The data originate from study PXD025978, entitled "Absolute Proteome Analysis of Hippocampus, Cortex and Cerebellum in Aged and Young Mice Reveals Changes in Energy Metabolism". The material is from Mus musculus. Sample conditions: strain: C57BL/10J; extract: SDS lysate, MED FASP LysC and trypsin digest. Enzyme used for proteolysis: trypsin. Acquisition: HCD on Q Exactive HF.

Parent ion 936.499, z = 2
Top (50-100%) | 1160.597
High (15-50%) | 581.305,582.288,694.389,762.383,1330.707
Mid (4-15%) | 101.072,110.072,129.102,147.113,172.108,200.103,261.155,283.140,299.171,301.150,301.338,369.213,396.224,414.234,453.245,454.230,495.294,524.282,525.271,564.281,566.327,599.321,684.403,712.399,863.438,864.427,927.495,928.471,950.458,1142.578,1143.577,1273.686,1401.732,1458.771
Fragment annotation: 101.07 a1, 129.10 y1-H2O, 147.11 y1, 172.11 a2, 200.10 b2, 261.16 y2, 283.14 b3-H2O, 299.17 int LGAG, 301.15 b3, 396.22 b4-H2O, 414.23 b4, 453.25 b5-H2O, 454.23 b5-NH3, 524.28 b6-H2O, 525.27 b6-NH3, 581.31 b7-H2O, 582.29 b7-NH3, 599.32 b7, 684.40 a8, 694.39 b8-H2O, 712.40 b8, 762.38 y7, 863.44 y8, 927.50 p-H2O²⁺, 950.46 y9, 1142.58 y11-H2O, 1143.58 y11-NH3, 1160.60 y11, 1273.69 y12, 1330.71 y13, 1401.73 y14, 1458.77 y15
Possible peptides:
1. QATLGAGLPISTPCTTVNK - 99%
Elemental formula: C80H138N22O27S | Calculated monoisotopic mass: 1870.9822 Da | Share of listed intensity explained: 90% | Backbone bonds with an ion: 12 of 18 | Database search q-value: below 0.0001 | Protein: Acetyl-CoA acetyltransferase, mitochondrial (Acat1, Q8QZT1) | Species: Mus musculus | Precursor neutral mass: 1870.983 Da